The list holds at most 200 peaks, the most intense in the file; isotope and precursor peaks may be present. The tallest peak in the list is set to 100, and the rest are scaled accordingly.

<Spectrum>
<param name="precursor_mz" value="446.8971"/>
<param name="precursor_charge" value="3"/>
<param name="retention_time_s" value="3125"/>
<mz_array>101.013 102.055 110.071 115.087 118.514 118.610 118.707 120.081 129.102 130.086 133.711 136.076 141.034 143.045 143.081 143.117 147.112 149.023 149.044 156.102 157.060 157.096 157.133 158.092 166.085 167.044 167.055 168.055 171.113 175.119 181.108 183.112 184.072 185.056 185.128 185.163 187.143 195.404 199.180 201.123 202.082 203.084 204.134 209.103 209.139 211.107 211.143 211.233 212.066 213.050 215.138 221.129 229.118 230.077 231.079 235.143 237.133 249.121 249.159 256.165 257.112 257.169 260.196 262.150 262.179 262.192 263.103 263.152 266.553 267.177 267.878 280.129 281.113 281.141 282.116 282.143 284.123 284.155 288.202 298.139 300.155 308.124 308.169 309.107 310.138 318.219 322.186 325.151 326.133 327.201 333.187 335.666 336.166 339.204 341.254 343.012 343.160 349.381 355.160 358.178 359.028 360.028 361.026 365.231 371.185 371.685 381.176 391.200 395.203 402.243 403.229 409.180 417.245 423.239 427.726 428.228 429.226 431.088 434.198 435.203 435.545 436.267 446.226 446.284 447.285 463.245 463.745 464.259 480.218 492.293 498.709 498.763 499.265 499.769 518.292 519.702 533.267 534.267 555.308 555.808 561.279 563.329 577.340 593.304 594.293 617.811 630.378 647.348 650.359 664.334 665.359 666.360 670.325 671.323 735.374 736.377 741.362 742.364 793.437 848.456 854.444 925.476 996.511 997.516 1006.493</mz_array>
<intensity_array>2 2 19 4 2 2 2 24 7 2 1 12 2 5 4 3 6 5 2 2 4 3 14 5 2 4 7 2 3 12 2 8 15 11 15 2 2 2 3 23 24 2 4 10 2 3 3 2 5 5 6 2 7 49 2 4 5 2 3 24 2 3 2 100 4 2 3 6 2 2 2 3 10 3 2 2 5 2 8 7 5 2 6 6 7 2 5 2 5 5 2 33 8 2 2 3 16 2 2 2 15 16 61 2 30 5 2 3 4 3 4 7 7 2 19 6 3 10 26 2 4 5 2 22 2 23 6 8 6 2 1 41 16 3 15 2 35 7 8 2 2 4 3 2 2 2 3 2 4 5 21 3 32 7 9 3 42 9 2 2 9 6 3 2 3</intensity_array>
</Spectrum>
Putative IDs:
1. NDIAAIAHVGDSR	very strong, 99%
Modifications: none; Chemical formula: C55H91N19O20; Monoisotopic mass: 1337.6688 Da; Error: +0.5 ppm; Intensity explained: 59%; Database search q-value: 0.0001; Protein match: protein-serine/threonine phosphatase (Mp_6g19810, A0AAF6BTY1); Position in protein: 234-246; Taxon: Marchantia polymorpha; Stretches of unproven order: N1-D2, G10-D11
Annotated peaks: 262.150 -> y2, 230.077 -> b2, 741.362 -> y7, 498.763 -> y10++, 533.267 -> y5, 335.666 -> y6++, 670.325 -> y6, 371.185 -> y7++, 434.198 -> y4, 202.082 -> a2, 256.165 -> internal IAA, 463.245 -> y9++, 201.123 -> internal DI-CO, 110.071 -> imm(H), 427.726 -> y8++, 343.160 -> b3, 499.265 -> y10++ isotope, 185.128 -> internal IA, 157.133 -> internal IA-CO, 175.119 -> y1, 209.103 -> internal AH, 854.444 -> y8, 742.364 -> y7 isotope, 336.166 -> y6++ isotope, 555.308 -> y11++, 229.118 -> internal DI, 534.267 -> y5 isotope, 671.323 -> y6 isotope, 129.102 -> internal VG-CO, 409.180 -> internal HVGD, 463.745 -> y9++ isotope, 428.228 -> y8++ isotope, 925.476 -> y9, 308.169 -> internal AHV, 212.066 -> b2-H2O, 371.685 -> y7++ isotope, 300.155 -> internal DIA, 213.050 -> b2-NH3, 158.092 -> y1-NH3, 326.133 -> b3-NH3, 327.201 -> internal AAIA, 237.133 -> internal HV, 322.186 -> internal IAH, 143.081 -> internal AA, 115.087 -> internal AA-CO, 499.769 -> y10++ 2nd isotope, 157.096 -> internal VG, 996.511 -> y10, 257.169 -> internal IAA isotope, 555.808 -> y11++ isotope, 209.139 -> internal HV-CO, 325.151 -> b3-H2O, 435.203 -> y4 isotope, 181.108 -> internal AH-CO, 231.079 -> b2 isotope, 203.084 -> a2 isotope, 997.516 -> y10 isotope

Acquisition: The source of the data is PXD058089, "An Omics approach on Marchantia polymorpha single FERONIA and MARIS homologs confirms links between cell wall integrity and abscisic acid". Sample source (organism): Marchantia polymorpha. The sample: run type: fraction series; material: thallus with rhizoids; pooled conditions: Tak-1, Tak-2, Mpfer-1, Mpmri-1; extract: strong cation exchange fractionation; fraction: SCX fraction 7. Cleavage enzyme: trypsin. Spectra were acquired by HCD fragmentation; the instrument was Q Exactive Plus.